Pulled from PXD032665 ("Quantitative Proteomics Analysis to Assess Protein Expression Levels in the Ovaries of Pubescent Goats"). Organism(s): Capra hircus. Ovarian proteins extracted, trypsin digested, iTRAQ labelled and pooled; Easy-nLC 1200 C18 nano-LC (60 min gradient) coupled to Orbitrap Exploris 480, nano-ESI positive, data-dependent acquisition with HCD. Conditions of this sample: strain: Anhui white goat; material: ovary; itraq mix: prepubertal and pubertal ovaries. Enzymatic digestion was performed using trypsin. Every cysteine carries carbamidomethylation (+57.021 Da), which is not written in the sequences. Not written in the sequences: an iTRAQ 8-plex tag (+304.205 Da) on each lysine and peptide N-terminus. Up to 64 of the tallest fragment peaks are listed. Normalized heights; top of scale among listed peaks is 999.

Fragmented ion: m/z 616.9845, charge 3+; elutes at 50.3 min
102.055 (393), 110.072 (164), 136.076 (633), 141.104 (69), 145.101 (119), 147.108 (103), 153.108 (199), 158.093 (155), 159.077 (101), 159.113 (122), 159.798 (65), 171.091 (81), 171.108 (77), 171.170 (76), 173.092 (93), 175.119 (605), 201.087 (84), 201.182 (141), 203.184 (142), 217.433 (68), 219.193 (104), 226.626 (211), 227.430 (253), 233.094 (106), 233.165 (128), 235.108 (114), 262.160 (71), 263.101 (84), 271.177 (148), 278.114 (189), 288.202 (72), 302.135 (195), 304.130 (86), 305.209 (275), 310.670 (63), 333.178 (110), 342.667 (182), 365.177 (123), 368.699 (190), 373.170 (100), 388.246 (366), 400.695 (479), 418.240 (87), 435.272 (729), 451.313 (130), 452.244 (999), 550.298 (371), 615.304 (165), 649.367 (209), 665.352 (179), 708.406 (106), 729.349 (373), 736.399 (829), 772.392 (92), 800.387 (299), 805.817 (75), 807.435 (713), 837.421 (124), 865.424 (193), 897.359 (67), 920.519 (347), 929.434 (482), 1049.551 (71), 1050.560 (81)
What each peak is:
ion	m/z
imm. E	102.06
imm. Y	136.08
y1-17	158.09
int(AS)	159.08
int(AE-28)	173.09
y1	175.12
int(AE)	201.09
int(DF-28)	235.11
int(DF)	263.10
y2-17	271.18
int(YN)	278.11
y2	288.20
int(SVD)	302.14
y6^2	368.70
int(ASVD)	373.17
y3-17	418.24
y3	435.27
b1	452.24
y4	550.30
b2	615.30
y5	649.37
b3-64	665.35
b3	729.35
y6	736.40
a4	772.39
b4	800.39
y7	807.44
y8	920.52
b5	929.43
y9	1049.55
y9 13C	1050.56
Suggested sequence: M[Oxidation]YNAELASVDFLR
Reliability: very strong, 99%
Next best: none in contention
Modified residues: oxidation on M1; Formula: C75[13C]7H129N20[15N]O25S; Precursor error: -4.2 ppm; Explained intensity: 66%; Backbone bonds with an ion: 12 of 12; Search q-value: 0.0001; Measured neutral mass: 1847.932 Da